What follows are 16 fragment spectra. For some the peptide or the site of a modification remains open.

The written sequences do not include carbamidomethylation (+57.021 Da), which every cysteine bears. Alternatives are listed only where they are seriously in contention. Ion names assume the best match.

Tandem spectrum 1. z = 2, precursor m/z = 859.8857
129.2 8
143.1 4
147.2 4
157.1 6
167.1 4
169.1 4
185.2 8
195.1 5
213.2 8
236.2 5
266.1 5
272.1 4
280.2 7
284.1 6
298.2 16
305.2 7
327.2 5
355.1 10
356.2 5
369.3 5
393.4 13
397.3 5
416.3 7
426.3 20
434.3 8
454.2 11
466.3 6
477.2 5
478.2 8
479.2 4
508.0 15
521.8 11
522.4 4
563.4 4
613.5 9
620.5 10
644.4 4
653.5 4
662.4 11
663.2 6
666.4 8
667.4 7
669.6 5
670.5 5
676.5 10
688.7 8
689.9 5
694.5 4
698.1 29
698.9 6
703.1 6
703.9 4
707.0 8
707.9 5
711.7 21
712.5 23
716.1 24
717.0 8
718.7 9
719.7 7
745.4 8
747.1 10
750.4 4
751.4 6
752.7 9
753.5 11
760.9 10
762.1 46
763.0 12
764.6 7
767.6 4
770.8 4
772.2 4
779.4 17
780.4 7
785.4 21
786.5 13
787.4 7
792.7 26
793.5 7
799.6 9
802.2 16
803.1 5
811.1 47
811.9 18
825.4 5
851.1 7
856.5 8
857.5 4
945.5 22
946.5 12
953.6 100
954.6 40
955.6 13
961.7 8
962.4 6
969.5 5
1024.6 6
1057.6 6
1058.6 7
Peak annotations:
147.2 y1
305.2 y3
434.3 y4
676.5 y6
185.2 b2
298.2 b3
397.3 b4
129.2 y1-18
416.3 y4-18
745.4 y7-18
1057.6 y10-98
167.1 b2-18
280.2 b3-18
466.3 b5-98
945.5 b9-98
157.1 a2
369.3 a4
811.1 prec-98^2+
946.5 b9-98 M+1
Shortlist: {"SPLVS(ph)PS(ph)KSLEEGTK": "65%", "SPLVS(ph)PSKS(ph)LEEGTK": "30%"}

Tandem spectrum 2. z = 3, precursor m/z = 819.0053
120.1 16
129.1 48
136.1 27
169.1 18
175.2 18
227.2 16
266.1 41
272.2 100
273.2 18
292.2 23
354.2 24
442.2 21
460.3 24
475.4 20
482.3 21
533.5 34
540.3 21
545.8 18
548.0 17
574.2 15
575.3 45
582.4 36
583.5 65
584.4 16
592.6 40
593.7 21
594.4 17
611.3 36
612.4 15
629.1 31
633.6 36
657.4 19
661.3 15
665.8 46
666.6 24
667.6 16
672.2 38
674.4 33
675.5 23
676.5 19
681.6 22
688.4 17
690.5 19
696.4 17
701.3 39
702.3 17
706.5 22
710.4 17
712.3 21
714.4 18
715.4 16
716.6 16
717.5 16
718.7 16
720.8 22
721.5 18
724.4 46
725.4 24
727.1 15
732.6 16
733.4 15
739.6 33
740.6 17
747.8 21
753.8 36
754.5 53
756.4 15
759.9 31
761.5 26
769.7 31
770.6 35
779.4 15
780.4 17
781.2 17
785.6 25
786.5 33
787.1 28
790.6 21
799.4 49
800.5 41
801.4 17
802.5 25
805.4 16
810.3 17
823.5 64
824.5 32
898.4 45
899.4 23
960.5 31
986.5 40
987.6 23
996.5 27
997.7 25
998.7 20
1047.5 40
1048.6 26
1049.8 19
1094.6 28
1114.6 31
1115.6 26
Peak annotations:
175.2 y1
272.2 y2
540.3 y4
712.3 y6
799.4 y7
898.4 y8
1094.6 y10
548.0 y10^2+
354.2 b3
482.3 b5
611.3 b6
724.4 b7
823.5 b8
779.4 b13^2+
442.2 y4-98
996.5 y10-98
805.4 b8-18
696.4 a7 or b19-98^3+
701.3 y7-98 or y18^3+
786.5 prec-98^3+
612.4 b6 M+1
725.4 b7 M+1
824.5 b8 M+1
899.4 y8 M+1
Shortlist: {"TDHGAEIVY(ph)KS(ph)PVVSGDTS(ph)PR": "90%", "TDHGAEIVY(ph)KS(ph)PVVSGDT(ph)SPR": "5%"}
Calculated mass: 2453.9907 Da; Error: +1.4 ppm

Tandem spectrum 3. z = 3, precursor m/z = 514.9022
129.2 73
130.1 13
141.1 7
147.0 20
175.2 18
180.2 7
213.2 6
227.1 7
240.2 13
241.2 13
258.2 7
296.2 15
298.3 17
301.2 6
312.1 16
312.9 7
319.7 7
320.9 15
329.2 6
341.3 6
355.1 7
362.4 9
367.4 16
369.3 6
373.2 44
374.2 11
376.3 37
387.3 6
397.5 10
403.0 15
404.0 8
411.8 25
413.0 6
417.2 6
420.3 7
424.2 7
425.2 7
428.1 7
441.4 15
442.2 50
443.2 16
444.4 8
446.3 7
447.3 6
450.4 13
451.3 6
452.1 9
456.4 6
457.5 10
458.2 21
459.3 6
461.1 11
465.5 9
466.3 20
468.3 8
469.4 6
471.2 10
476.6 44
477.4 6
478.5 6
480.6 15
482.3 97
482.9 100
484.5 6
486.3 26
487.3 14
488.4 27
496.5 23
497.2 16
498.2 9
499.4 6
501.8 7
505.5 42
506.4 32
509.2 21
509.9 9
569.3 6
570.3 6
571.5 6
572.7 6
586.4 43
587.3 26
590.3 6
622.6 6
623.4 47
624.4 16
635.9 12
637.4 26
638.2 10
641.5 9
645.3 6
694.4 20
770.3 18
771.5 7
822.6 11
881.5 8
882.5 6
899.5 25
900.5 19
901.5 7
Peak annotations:
175.2 y1
417.2 y3
301.2 b3
376.3 b7^2+
468.3 b5-18
571.5 b11-98^2+
635.9 b12-98^2+
312.1 b6^2+ or y5-98^2+
411.8 b8^2+ or y7-98^2+
461.1 y7^2+ or y11-18^3+
480.6 b9^2+ or y8-98^2+
486.3 b5 or y4-98
623.4 b6 or y5-98
694.4 y12-98^2+ or y6-98
822.6 b8 or y7-98
482.3 prec-98^3+
509.2 prec-18^3+
Shortlist: {"GSRGQHQAHS(ph)LER": "99%"}
Calculated mass: 1541.6849 Da; Error: -0.1 ppm

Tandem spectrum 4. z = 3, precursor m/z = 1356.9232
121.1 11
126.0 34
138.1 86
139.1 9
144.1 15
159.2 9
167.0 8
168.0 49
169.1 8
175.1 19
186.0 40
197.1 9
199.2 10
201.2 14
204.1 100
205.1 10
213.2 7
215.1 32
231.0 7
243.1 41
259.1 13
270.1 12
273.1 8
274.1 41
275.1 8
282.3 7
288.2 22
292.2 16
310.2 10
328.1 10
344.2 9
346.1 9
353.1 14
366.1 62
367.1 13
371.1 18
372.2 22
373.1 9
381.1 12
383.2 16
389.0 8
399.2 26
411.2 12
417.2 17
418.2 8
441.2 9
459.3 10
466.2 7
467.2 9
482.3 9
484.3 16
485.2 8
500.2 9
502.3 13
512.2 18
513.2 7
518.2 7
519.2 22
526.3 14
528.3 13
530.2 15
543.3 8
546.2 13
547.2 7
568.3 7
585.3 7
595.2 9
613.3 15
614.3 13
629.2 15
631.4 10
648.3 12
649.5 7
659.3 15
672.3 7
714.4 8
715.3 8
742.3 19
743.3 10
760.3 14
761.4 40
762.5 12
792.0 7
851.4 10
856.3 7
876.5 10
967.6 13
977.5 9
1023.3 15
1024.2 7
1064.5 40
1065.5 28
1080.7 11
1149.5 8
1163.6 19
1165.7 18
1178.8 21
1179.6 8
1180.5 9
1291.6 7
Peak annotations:
175.1 y1
519.2 y4
648.3 y5
761.4 y6
876.5 y7
977.5 y8
1064.5 y9
1163.6 y10
1291.6 y11
851.4 y14^2+
1080.7 y18^2+
1178.8 y20^2+
243.1 b2
372.2 b3
459.3 b4
530.2 b5
659.3 b6
760.3 b7
441.2 b4-18
512.2 b5-18
742.3 b7-18
215.1 a2
344.2 a3
381.1 y6^2+ or b7^2+
502.3 a5 or y4-17
159.2 W immonium
513.2 b5-18 M+1
762.5 y6 M+1
1065.5 y9 M+1
Shortlist: {"IEESAETPALEDSSSS(ph)PVDSQQHSWQVSTDIENTER": "50%", "IEESAETPALEDS(ph)SSSPVDSQQHSWQVSTDIENTER": "15%", "IEESAETPALEDSS(ph)SSPVDSQQHSWQVSTDIENTER": "15%", "IEESAETPALEDSSS(ph)SPVDSQQHSWQVSTDIENTER": "10%"}

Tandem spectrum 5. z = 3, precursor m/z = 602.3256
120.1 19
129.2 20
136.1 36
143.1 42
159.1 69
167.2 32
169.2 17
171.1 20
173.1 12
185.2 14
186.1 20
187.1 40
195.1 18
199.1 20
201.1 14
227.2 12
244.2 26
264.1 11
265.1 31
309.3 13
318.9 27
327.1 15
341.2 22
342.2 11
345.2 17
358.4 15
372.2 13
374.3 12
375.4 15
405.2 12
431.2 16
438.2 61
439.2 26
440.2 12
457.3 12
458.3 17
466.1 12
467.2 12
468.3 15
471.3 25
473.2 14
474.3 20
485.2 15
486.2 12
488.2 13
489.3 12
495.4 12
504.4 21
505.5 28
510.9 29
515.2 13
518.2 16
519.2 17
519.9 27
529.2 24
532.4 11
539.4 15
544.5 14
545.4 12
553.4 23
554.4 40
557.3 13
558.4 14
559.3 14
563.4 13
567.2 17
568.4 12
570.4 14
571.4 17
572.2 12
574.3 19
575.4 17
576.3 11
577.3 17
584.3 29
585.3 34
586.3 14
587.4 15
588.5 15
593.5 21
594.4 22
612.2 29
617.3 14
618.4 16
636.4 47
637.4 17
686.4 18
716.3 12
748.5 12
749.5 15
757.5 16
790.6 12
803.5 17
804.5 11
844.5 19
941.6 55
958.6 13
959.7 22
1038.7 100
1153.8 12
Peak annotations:
341.2 y3
438.2 y4
539.4 y5
636.4 y6
749.5 y7
959.7 y9
187.1 b2
372.2 b4
485.2 b5
585.3 b11^2+
129.2 y1-18
618.4 y6-18
169.2 b2-18
468.3 b5-17
748.5 b8-98
159.1 a2
554.4 a6
244.2 y2 or b3
637.4 y6 M+1
Shortlist: {"SVGQLPS(ph)PPLLPTPPPK": "99%"}
Calculated mass: 1803.9536 Da; Error: +0.8 ppm

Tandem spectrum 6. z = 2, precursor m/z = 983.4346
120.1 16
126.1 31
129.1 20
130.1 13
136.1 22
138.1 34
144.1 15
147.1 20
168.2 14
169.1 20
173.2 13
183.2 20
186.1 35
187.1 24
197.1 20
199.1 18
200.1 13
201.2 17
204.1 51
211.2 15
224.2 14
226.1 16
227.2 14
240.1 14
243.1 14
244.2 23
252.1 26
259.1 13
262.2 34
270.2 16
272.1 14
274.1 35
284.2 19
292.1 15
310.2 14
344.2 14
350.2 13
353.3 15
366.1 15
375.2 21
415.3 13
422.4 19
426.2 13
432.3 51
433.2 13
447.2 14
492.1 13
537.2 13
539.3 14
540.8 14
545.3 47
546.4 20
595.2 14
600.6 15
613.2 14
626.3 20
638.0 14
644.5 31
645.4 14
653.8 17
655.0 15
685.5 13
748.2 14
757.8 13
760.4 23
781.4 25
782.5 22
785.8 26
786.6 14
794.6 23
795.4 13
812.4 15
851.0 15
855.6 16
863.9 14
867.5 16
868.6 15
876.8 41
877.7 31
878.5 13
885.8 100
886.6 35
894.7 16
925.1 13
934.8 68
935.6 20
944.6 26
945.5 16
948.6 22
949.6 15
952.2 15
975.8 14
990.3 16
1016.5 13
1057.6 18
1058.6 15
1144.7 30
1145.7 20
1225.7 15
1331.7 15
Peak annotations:
147.1 y1
262.2 y2
375.2 y3
432.3 y4
545.3 y5
644.5 y6
781.4 y7
944.6 y8
1057.6 y9
1144.7 y10
201.2 b2
129.1 y1-18
244.2 y2-18
415.3 y4-17
183.2 b2-18
270.2 b3-98
350.2 b3-18
595.2 b6-98
173.2 a2
934.8 prec-98^2+
136.1 Y immonium
433.2 y4 M+1
546.4 y5 M+1
645.4 y6 M+1
945.5 y8 M+1
1058.6 y9 M+1
1145.7 y10 M+1
Shortlist: {"SLS(ph)T(ph)SGESLYHVLGLDK": "30%", "SLS(ph)TS(ph)GESLYHVLGLDK": "25%", "S(ph)LST(ph)SGESLYHVLGLDK": "10%", "S(ph)LSTS(ph)GESLYHVLGLDK": "10%", "anything else": "25%"}

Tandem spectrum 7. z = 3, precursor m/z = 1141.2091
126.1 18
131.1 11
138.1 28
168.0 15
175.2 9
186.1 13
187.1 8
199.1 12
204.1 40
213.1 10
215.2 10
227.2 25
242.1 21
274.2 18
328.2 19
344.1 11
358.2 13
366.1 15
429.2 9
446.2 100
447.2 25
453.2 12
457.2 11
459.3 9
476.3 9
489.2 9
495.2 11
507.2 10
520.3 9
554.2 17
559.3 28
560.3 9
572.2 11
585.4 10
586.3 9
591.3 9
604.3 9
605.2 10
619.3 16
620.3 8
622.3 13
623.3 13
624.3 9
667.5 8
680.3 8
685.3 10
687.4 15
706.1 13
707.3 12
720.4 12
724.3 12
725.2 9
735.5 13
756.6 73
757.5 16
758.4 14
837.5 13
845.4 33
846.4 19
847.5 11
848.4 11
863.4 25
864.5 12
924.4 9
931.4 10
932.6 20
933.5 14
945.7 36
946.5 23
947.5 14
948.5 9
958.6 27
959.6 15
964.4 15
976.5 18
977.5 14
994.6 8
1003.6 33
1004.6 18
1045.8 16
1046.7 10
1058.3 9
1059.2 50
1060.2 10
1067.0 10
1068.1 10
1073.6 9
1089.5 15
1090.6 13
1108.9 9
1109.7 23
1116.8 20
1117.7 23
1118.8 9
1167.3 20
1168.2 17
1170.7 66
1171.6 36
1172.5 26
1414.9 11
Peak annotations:
446.2 y4
559.3 y5
687.4 y6
758.4 y7
845.4 y8
958.6 y9
1073.6 y10
1170.7 y11
756.6 y14^2+
1003.6 y18^2+
1167.3 y21^2+
242.1 b2
520.3 b4
619.3 b5
863.4 b7
976.5 b8
1089.5 b9
429.2 y4-17
591.3 a5
175.2 y1 or y3^2+
1108.9 prec-98^3+
447.2 y4 M+1
560.3 y5 M+1
620.3 b5 M+1
846.4 y8 M+1
864.5 b7 M+1
959.6 y9 M+1
977.5 b8 M+1
1171.6 y11 M+1
Shortlist: {"LQYDVEDIITPEPETS(ph)PPFPDLSAQLPSSR": "75%", "LQYDVEDIITPEPET(ph)SPPFPDLSAQLPSSR": "20%"}

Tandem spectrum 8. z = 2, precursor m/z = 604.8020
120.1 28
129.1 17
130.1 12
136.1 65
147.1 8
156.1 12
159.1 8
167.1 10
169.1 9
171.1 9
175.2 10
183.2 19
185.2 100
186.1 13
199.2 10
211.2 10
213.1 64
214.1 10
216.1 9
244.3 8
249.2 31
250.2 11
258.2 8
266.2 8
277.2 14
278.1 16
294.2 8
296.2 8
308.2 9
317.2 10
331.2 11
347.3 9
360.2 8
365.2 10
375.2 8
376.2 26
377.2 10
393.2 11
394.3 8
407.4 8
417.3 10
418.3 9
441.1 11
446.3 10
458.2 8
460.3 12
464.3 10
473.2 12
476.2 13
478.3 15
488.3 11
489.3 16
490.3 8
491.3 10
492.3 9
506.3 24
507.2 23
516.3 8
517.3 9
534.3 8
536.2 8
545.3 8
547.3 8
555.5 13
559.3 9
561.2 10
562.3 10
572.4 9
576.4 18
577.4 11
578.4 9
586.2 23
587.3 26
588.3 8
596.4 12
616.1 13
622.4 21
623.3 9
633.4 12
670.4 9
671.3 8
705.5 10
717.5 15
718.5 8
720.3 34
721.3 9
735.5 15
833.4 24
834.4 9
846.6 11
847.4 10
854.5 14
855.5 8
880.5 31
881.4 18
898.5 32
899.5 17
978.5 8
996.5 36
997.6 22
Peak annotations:
147.1 y1
562.3 y4
633.4 y5
720.3 y6
833.4 y7
996.5 y8
213.1 b2
376.2 b3
489.3 b4
576.4 b5
129.1 y1-18
216.1 y2-98
317.2 y3-98
464.3 y4-98
622.4 y6-98
898.5 y8-98
185.2 a2
120.1 F immonium
136.1 Y immonium
623.3 y6-98 M+1
721.3 y6 M+1
834.4 y7 M+1
899.5 y8-98 M+1
997.6 y8 M+1
Shortlist: {"VLYLSAFTS(ph)K": "90%", "VLYLSAFT(ph)SK": "10%"}
Calculated mass: 1207.5890 Da; Error: +0.4 ppm

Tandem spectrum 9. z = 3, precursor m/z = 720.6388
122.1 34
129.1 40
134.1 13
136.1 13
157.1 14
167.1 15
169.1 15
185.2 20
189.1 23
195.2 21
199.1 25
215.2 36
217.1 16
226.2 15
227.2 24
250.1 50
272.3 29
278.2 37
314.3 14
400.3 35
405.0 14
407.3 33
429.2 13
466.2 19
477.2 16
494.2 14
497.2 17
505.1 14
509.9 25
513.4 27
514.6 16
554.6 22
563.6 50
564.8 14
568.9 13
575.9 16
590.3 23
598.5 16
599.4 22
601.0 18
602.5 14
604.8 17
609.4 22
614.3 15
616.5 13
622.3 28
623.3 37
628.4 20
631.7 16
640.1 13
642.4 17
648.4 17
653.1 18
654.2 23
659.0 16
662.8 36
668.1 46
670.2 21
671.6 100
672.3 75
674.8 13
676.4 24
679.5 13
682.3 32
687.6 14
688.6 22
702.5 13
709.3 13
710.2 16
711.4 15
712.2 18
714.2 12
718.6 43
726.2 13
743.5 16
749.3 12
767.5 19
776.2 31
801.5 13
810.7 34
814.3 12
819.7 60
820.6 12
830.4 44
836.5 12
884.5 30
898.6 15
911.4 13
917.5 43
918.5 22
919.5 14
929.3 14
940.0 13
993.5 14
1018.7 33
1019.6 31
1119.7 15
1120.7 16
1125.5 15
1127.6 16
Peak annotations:
272.3 y2
400.3 y3
513.4 y4
628.4 y5
743.5 y6
830.4 y7
917.5 y8
1018.7 y9
1119.7 y10
668.1 y13^2+
718.6 y14^2+
776.2 y15^2+
819.7 y16^2+
993.5 b19^2+
199.1 b2-98
622.3 b12^2+ or y18^3+
918.5 y8 M+1
Shortlist: {"ES(ph)PESDTGSATTSSDDIKPR": "85%", "ESPES(ph)DTGSATTSSDDIKPR": "10%"}
Calculated mass: 2158.8903 Da; Error: +2.0 ppm

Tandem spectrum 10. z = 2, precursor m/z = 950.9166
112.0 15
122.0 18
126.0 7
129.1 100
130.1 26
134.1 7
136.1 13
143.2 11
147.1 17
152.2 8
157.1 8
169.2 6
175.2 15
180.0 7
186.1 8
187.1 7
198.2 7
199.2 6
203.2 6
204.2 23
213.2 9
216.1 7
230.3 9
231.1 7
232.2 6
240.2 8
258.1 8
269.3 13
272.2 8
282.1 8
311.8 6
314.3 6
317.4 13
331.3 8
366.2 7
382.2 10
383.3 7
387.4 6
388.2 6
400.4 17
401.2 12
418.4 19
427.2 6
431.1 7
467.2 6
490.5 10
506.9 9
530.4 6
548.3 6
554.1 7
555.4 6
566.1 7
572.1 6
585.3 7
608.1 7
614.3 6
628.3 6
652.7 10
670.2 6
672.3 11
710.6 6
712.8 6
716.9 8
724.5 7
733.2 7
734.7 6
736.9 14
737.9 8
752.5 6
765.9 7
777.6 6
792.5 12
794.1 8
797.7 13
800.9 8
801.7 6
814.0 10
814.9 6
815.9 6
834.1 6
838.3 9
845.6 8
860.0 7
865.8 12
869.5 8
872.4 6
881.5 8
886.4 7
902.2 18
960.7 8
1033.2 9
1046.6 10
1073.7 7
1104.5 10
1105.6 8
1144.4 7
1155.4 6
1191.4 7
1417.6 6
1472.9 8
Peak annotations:
147.1 y1
204.2 y2
317.4 y3
418.4 y4
710.6 y6
797.7 y7
960.7 y8
203.2 b2
331.3 b3
129.1 y1-18
530.4 y5-17
1472.9 y14-98
736.9 y14-98^2+
314.3 b3-17
175.2 a2
186.1 y2-18 or b2-17
400.4 b4-98 or y4-18
1104.5 b10 or y10
902.2 prec-98^2+
136.1 Y immonium
Shortlist: {"TTKS(ph)PSDSGYSYETIGK": "90%"}
Calculated mass: 1899.8139 Da; Error: +2.5 ppm

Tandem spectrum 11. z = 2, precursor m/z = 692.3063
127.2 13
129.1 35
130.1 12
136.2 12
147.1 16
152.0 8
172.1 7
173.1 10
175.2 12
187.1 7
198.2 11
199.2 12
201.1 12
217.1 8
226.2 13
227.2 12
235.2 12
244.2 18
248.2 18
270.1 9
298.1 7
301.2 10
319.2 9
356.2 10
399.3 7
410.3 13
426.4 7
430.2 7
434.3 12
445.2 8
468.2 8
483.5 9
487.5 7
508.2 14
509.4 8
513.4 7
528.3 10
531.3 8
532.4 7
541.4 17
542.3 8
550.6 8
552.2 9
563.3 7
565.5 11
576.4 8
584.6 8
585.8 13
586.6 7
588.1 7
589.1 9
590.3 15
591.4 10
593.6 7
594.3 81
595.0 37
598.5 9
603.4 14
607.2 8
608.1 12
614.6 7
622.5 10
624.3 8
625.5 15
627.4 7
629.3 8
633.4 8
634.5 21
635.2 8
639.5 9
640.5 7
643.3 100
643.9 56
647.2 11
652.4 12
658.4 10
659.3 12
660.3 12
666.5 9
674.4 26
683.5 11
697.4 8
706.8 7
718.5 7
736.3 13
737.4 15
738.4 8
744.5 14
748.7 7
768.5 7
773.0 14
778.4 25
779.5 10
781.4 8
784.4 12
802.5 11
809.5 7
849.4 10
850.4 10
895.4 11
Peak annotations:
147.1 y1
244.2 y2
508.2 y4
270.1 b2
541.4 b5
226.2 y2-18
410.3 y4-98
778.4 b8-98
129.1 a1
426.4 a4
513.4 a5
643.3 prec-98^2+
683.5 prec-18^2+
542.3 b5 M+1
779.5 b8-98 M+1
Shortlist: {"RLPSSPAS(ph)PS(ph)PK": "70%", "RLPS(ph)SPASPS(ph)PK": "15%", "RLPSS(ph)PASPS(ph)PK": "10%"}

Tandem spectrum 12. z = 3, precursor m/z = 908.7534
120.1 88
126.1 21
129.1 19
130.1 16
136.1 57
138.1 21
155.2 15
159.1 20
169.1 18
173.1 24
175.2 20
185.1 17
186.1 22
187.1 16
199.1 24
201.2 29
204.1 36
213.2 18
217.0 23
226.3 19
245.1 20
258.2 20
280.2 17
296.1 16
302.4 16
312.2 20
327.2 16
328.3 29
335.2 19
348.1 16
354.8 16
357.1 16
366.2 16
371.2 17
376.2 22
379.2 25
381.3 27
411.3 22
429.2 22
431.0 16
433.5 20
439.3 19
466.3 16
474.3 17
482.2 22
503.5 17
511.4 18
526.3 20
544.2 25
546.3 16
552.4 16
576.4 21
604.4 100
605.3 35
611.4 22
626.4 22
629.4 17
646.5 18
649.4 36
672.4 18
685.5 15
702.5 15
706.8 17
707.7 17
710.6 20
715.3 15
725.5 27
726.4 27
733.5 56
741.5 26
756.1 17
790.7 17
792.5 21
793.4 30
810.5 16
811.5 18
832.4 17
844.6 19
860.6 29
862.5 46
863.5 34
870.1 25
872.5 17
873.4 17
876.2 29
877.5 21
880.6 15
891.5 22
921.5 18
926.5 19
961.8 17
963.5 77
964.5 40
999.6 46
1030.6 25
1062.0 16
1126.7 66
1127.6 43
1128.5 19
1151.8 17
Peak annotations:
175.2 y1
379.2 y3
604.4 y5
733.5 y6
862.5 y7
963.5 y8
1126.7 y9
999.6 y17^2+
201.2 b2
546.3 b5
921.5 b8
280.2 b3-18
629.4 b6-98
726.4 b7-98 or b13^2+
876.2 prec-98^3+
120.1 F immonium
136.1 Y immonium
605.3 y5 M+1
964.5 y8 M+1
1127.6 y9 M+1
Shortlist: {"SLPFTT(ph)PPGPTQFFYTEEPQGFR": "85%", "SLPFT(ph)TPPGPTQFFYTEEPQGFR": "5%"}
Calculated mass: 2723.2309 Da; Error: +2.7 ppm

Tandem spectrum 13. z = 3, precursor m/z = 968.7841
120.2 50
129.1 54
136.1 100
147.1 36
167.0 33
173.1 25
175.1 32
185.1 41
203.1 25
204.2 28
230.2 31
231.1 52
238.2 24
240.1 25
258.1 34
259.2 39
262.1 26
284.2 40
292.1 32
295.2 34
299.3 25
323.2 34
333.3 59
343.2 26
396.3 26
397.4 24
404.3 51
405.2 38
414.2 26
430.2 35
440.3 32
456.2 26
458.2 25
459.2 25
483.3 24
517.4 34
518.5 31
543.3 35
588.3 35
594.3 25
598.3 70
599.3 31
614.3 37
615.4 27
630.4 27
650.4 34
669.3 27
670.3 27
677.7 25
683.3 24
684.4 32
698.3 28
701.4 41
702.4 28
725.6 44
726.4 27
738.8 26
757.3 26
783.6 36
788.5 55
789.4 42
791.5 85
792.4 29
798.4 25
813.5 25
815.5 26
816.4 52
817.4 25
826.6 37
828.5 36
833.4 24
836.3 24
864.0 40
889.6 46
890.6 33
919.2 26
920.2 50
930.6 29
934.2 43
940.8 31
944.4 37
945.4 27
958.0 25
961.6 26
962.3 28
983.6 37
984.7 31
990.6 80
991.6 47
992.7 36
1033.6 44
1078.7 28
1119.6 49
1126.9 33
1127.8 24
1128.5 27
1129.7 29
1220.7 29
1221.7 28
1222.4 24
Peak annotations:
147.1 y1
333.3 y3
404.3 y4
517.4 y5
630.4 y6
701.4 y7
788.5 y8
889.6 y9
990.6 y10
1119.6 y11
1220.7 y12
833.4 y17^2+
934.2 y19^2+
1126.9 y23^2+
958.0 b19^2+
129.1 y1-18
458.2 b5-98
991.6 y10 M+1
Shortlist: {"TSSLS(ph)PGLNTSNGDGSETETTSAILASVK": "80%", "anything else": "20%"}

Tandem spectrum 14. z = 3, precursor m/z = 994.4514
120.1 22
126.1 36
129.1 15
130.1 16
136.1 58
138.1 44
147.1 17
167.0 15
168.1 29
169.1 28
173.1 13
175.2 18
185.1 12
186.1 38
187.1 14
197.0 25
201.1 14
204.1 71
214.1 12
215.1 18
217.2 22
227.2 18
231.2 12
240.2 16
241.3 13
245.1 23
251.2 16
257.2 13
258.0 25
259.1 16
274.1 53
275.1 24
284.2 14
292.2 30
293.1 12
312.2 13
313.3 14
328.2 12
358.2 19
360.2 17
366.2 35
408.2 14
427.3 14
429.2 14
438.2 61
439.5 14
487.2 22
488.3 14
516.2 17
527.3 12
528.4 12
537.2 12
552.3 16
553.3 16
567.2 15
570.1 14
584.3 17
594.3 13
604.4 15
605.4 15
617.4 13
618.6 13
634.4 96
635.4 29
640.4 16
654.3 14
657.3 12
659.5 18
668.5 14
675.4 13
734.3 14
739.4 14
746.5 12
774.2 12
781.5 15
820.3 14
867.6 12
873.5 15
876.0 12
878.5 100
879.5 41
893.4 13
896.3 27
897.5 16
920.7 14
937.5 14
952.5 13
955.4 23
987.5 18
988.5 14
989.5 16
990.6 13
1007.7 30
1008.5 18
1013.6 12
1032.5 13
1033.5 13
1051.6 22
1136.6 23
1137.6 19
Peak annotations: none
Shortlist: no reliable match

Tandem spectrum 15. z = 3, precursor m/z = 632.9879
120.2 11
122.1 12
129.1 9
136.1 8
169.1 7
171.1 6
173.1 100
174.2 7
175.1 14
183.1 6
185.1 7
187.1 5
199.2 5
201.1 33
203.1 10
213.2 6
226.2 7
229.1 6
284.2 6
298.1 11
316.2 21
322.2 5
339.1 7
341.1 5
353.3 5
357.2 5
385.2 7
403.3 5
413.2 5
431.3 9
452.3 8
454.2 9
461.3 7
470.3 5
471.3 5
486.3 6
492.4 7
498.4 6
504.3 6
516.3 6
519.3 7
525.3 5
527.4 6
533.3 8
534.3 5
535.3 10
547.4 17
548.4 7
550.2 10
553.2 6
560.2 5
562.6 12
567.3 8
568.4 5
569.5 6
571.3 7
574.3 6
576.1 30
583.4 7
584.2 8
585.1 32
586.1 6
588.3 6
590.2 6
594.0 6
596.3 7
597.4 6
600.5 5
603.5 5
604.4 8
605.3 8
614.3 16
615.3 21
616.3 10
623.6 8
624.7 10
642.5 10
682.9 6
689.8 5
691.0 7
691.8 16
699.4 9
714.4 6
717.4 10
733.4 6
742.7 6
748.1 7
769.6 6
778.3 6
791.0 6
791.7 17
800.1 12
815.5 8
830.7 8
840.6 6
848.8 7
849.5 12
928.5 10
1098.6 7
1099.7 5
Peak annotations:
175.1 y1
322.2 y2
547.4 y4
714.4 y5
815.5 y6
928.5 y7
1098.6 y9
550.2 y9^2+
691.8 y12^2+
748.1 y13^2+
791.7 y14^2+
201.1 b2
316.2 b3
403.3 b4
516.3 b5
717.4 y6-98
642.5 y12-98^2+
800.1 y15-98^2+
183.1 b2-18
298.1 b3-18
385.2 b4-18
498.4 b5-18
173.1 a2
585.1 y11-98^2+ or y10^2+
120.2 F immonium
548.4 y4 M+1
1099.7 y9 M+1
Shortlist: {"SLDSLDPAGLLTS(ph)PKFR": "98%"}
Calculated mass: 1895.9394 Da; Error: +1.3 ppm

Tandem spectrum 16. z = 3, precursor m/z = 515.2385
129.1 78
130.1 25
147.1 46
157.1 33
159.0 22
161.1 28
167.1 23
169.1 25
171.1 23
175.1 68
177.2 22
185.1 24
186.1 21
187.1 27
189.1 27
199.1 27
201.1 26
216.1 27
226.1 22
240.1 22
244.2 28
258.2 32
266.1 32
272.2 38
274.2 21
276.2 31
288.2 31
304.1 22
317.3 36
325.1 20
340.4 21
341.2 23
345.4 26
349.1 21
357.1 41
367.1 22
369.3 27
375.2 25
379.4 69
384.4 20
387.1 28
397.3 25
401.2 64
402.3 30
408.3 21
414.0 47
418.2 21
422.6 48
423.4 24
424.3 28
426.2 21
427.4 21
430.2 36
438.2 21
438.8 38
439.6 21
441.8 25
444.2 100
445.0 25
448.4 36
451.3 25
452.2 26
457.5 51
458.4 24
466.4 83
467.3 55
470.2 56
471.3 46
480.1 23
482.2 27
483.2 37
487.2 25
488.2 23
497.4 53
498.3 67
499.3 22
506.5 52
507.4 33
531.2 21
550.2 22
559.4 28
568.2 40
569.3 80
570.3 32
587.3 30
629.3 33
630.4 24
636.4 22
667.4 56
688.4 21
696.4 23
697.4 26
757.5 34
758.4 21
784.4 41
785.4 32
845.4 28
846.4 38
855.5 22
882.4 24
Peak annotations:
175.1 y1
304.1 y2
401.2 y3
568.2 y4
667.4 y5
882.4 y7
441.8 y7^2+
498.3 y8^2+
189.1 b2
276.2 b3
157.1 y1-18
470.2 y4-98
569.3 y5-98
697.4 y6-98
531.2 b6-18
636.4 b13-98^2+
161.1 a2
375.2 b4 or b8^2+
570.3 y5-98 M+1
Shortlist: {"TSSVSSISQVS(ph)PER": "95%"}
Calculated mass: 1542.6927 Da; Error: +0.6 ppm

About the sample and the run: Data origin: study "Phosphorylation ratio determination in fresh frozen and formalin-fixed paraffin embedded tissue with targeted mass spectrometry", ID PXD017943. The sample was sourced from Homo sapiens. Spectra from Orbitrap Fusion Lumos. Fragment tolerance: 0.5 m/z.